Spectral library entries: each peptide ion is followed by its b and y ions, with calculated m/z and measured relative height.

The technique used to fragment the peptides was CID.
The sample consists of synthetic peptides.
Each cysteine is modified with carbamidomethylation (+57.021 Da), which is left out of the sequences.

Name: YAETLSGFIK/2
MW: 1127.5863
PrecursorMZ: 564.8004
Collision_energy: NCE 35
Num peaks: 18
235.108 36 b2
260.197 4 y2
364.150 50 b3
407.265 5 y3
447.750 9 y8^2
464.287 19 y4
465.198 18 b4
483.269 1 y9^2
551.319 54 y5
578.282 10 b5
664.403 27 y6
665.314 15 b6
722.336 2 b7
765.451 100 y7
869.404 3 b8
894.493 77 y8
965.530 11 y9
982.488 11 b9

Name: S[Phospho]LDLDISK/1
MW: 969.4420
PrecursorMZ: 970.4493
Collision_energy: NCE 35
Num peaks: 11
281.090 1 b2
347.229 23 y3
396.117 10 b3
462.256 31 y4
509.201 8 b4
575.340 100 y5
624.228 20 b5
690.367 83 y6
737.312 6 b6
803.451 91 y7
824.344 16 b7

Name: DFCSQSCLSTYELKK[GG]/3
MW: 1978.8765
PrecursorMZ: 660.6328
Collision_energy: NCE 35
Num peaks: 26
261.156 7 y1
263.103 13 b2
389.251 8 y2
397.724 4 y5^2
423.133 18 b3
448.248 4 y6^2
491.764 7 y7^2
502.335 10 y3
510.165 4 b4
548.306 5 y8^2
628.321 13 y9^2
631.377 16 y4
638.224 10 b5
671.837 12 y10^2
725.256 2 b6
735.867 15 y11^2
779.383 62 y12^2
794.441 16 y5
859.398 72 y13^2
860.371 100 b14^2
885.287 3 b7
895.488 5 y6
982.520 6 y7
998.371 3 b8
1085.403 2 b9
1591.640 2 b13

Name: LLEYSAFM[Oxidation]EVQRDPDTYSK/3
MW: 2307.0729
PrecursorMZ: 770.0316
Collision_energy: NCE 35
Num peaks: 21
227.175 2 b2
356.218 4 b3
491.235 4 y8^2
498.256 1 y4
519.281 2 b4
555.265 2 y9^2
604.799 2 y10^2
606.313 2 b5
669.320 3 y11^2
677.350 3 b6
710.336 7 y6
742.366 3 b12^2
742.838 7 y12^2
799.880 6 b13^2
816.372 13 y13^2
825.362 2 y7
851.891 13 y14^2
895.407 28 y15^2
976.938 43 y16^2
1041.460 100 y17^2
1098.002 7 y18^2

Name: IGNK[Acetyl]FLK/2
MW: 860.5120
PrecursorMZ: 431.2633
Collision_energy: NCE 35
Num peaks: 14
147.113 13 y1
171.113 15 b2
260.197 11 y2
285.156 9 b3
301.668 2 b5^2
346.211 12 y5^2
374.721 6 y6^2
407.265 20 y3
455.261 8 b4
577.371 19 y4
602.330 12 b5
691.414 58 y5
715.414 19 b6
748.435 100 y6

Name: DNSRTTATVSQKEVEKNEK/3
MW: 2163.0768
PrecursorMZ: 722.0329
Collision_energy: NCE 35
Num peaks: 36
276.155 6 y2
373.706 2 y6^2
390.198 18 y3
424.199 4 b8^2
473.210 6 b4
473.733 6 b9^2
502.275 14 y8^2
517.249 6 b10^2
518.293 24 y4
574.258 4 b5
581.278 4 b11^2
609.820 33 y10^2
645.326 8 b12^2
647.336 35 y5
659.354 8 y11^2
675.306 10 b6
709.878 100 y12^2
745.396 10 y13^2
746.404 39 y6
759.381 12 b14^2
795.920 4 y14^2
823.903 27 b15^2
846.444 10 y15^2
847.390 55 b8
875.447 51 y7
887.950 45 b16^2
924.495 2 y16^2
944.972 12 b17^2
946.459 53 b9
1003.542 20 y8
1009.493 47 b18^2
1033.491 14 b10
1131.600 4 y9
1161.549 29 b11
1218.632 16 y10
1289.644 4 b12

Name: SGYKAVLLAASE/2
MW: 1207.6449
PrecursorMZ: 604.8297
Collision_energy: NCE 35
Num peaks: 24
235.092 46 y2
303.666 6 b6^2
306.130 18 y3
308.124 3 b3
360.208 7 b7^2
377.167 44 y4
416.750 6 b8^2
436.219 5 b4
451.271 5 y9^2
452.269 29 b9^2
487.787 89 b10^2
490.251 37 y5
507.256 12 b5
531.303 93 b11^2
532.803 16 y10^2
561.314 19 y11^2
702.403 10 y7
719.409 36 b7
773.440 10 y8
832.493 100 b8
901.535 3 y9
903.530 69 b9
974.567 86 b10
1061.599 14 b11

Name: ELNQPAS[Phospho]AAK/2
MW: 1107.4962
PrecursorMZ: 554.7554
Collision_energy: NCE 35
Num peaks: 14
218.150 2 y2
243.134 15 b2
289.187 2 y3
357.177 4 b3
376.671 2 y7^2
433.692 14 y8^2
456.185 13 y4
485.235 8 b4
490.234 2 y9^2
527.223 7 y5
624.275 100 y6
653.325 1 b6
752.334 4 y7
866.377 9 y8

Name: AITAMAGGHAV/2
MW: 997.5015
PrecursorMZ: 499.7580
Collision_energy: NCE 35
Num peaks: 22
185.128 27 b2
189.123 4 y2
286.176 13 b3
321.655 2 y7^2
326.182 6 y3
357.213 14 b4
383.204 26 y4
405.700 9 b9^2
407.697 49 y9^2
440.225 100 y5
441.219 47 b10^2
464.239 3 y10^2
488.254 25 b5
511.262 59 y6
559.291 57 b6
616.312 16 b7
642.303 48 y7
673.334 5 b8
713.340 29 y8
810.393 15 b9
814.388 91 y9
881.430 20 b10

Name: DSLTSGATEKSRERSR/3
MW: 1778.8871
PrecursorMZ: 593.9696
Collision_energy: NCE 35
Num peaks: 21
175.119 1 y1
203.066 3 b2
316.150 2 b3
395.718 2 y6^2
417.198 5 b4
418.252 3 y3
459.765 13 y7^2
524.286 2 y8^2
547.295 1 y4
561.251 4 b6
574.810 6 y9^2
610.329 9 y10^2
617.307 1 b12^2
638.839 28 y11^2
682.355 62 y12^2
703.396 5 y5
733.336 100 b8
759.879 2 b14^2
789.421 28 y14^2
790.428 9 y6
803.395 4 b15^2

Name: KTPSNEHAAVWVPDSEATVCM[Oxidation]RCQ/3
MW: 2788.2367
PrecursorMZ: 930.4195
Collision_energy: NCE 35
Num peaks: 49
433.212 2 b8^2
435.175 2 y6^2
463.208 5 y3
468.730 3 b9^2
518.265 12 b10^2
521.217 1 y8^2
528.278 1 b5
610.244 6 y4
611.304 40 b11^2
629.255 3 y10^2
657.320 2 b6
660.838 100 b12^2
686.768 1 y11^2
709.365 3 b13^2
735.294 88 y12^2
766.878 7 b14^2
770.274 43 y5
784.829 13 y13^2
794.379 8 b7
810.394 5 b15^2
865.416 6 b8
869.343 18 y6
874.916 16 b16^2
877.868 21 y14^2
910.434 27 b17^2
936.453 3 b9
960.958 18 b18^2
962.921 3 y16^2
970.390 21 y7
998.440 2 y17^2
1010.492 47 b19^2
1035.522 19 b10
1041.427 16 y8
1066.969 3 y18^2
1090.507 11 b20^2
1131.490 2 y19^2
1164.025 10 b21^2
1170.470 4 y9
1221.601 10 b11
1232.028 2 y21^2
1242.076 9 b22^2
1257.502 11 y10
1280.554 14 y22^2
1320.670 44 b12
1322.091 34 b23^2
1372.529 3 y11
1469.582 65 y12
1568.650 6 y13
1754.729 2 y14

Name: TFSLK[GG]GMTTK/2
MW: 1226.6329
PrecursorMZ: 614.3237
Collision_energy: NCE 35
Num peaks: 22
248.160 5 y2
249.123 23 b2
336.155 8 b3
349.208 19 y3
374.703 35 b6^2
390.208 6 y6^2
440.223 6 b7^2
446.750 9 y7^2
449.239 4 b4
480.249 10 y4
490.747 82 b8^2
537.270 93 y5
541.271 3 b9^2
563.800 12 y9^2
691.377 41 b5
748.399 6 b6
779.408 45 y6
879.439 17 b7
892.492 20 y7
979.524 100 y8
980.487 45 b8
1081.535 11 b9

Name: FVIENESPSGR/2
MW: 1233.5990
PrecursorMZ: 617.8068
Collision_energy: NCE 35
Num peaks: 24
175.119 1 y1
232.140 4 y2
247.144 47 b2
316.654 2 y6^2
319.172 4 y3
360.228 19 b3
373.675 2 y7^2
416.225 93 y4
438.196 2 y8^2
489.271 20 b4
494.738 81 y9^2
503.257 99 y5
544.273 6 y10^2
603.314 11 b5
632.300 36 y6
732.356 20 b6
746.343 100 y7
819.388 16 b7
875.385 91 y8
916.441 1 b8
988.469 98 y9
1003.473 3 b9
1060.495 1 b10
1087.538 2 y10